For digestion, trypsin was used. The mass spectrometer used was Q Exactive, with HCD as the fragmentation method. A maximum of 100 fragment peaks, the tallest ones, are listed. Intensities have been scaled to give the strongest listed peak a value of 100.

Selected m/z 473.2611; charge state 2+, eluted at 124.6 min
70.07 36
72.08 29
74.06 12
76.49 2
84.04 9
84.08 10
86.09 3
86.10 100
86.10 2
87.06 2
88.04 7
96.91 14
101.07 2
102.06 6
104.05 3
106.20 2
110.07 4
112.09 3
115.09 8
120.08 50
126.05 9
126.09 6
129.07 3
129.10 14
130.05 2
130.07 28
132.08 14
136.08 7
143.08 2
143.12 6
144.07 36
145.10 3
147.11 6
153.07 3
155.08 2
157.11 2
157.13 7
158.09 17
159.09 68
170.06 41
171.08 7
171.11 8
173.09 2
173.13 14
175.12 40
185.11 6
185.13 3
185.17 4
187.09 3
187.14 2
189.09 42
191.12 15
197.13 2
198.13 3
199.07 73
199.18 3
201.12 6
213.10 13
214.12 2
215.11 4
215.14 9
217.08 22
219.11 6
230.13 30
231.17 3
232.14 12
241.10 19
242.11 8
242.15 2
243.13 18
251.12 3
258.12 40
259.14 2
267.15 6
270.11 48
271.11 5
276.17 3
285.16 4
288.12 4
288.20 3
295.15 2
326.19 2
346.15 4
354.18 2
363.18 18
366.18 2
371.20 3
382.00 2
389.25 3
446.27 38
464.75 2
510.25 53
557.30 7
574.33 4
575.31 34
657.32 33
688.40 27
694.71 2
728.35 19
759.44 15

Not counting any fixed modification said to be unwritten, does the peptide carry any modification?
No reportable modification.

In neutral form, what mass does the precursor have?
Multiplying (m/z − 1.00728) by 2 gives a neutral mass of 944.508 Da.

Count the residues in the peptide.
Number of residues: 8.

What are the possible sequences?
{"WAIEGLTR": "99%"}

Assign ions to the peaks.
86.10: Imm-L/I, 159.09: Imm-W, 258.12: b2, 175.12: y1, 446.27: y4, 575.31: y5, 230.13: a2, 688.40: y6, 158.09: y1-NH3, 759.44: y7, 74.06: Imm-T, 84.04: Imm-E-H2O, 557.30: y5-H2O, 102.06: Imm-E, 389.25: y3, 371.20: b3, 112.09: Imm-R-NH3, 276.17: y2, 259.14: y2-NH3, 157.11: y1-H2O, 464.75: p-NH3^2

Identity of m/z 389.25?
At m/z 389.25: y3, corresponding to the last 3 residues (LTR), charge 1+.

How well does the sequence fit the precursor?
The mass error is -0.3 ppm, as the calculated m/z is 473.2613.

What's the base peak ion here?
The ion observed at m/z 86.10 is Imm-L/I. It represents the immonium ion of leucine or isoleucine.

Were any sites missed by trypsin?
There are none.